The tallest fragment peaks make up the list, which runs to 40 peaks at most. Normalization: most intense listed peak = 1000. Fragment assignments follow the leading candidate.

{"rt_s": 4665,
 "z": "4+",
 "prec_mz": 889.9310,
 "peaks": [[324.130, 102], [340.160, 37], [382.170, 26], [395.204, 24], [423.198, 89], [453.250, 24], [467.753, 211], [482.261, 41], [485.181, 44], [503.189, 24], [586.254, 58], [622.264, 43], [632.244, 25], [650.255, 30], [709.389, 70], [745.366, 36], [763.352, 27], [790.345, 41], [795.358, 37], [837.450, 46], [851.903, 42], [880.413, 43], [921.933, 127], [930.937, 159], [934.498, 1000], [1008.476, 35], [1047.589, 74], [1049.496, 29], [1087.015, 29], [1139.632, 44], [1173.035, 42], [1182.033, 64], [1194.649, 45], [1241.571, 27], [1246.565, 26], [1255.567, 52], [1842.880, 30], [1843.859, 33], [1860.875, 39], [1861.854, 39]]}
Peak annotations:
* 324.130 = b3
* 340.160 = internal-PQN
* 395.204 = a4
* 423.198 = b4
* 467.753 = y8^2
* 482.261 = y4
* 503.189 = internal-PGTGSC
* 586.254 = b5
* 709.389 = y6
* 790.345 = b7
* 795.358 = b14^2
* 837.450 = y7
* 851.903 = b15^2
* 880.413 = b16^2
* 921.933 = b17-18^2
* 930.937 = b17^2
* 934.498 = y8
* 1047.589 = y9
* 1049.496 = b20-18^2
* 1087.015 = b21^2
* 1173.035 = b23-18^2
* 1182.033 = b23^2
* 1194.649 = y10
* 1246.565 = b24-18^2
* 1255.567 = b24^2
* 1842.880 = b17-18
* 1843.859 = b17-17
* 1860.875 = b17
Leading candidate: EGHVYGFGLSNYHQLGTPGTGSCFIPQNLTSFK
ID confidence: strong, 90%
Molecular formula: C161H234N42O48S
Monoisotopic mass: 3555.6881 Da
Bond coverage: 15 of 32
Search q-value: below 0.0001
Organism: Mus musculus
Measured neutral mass: 3555.695 Da
Order not shown by the fragments: E1-H3, G6-F7, G8-Q14, P18-G21, S22-C23, N28-L29, T30-K33

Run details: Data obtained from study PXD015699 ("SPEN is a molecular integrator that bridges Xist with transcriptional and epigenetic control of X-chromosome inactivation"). Source organism: Mus musculus. Conditions of this sample: material: nuclear extract; extract: GFP-trap immunoprecipitate. The sample was digested using trypsin. Tandem mass spectra were obtained on Q Exactive HF-X by means of HCD fragmentation.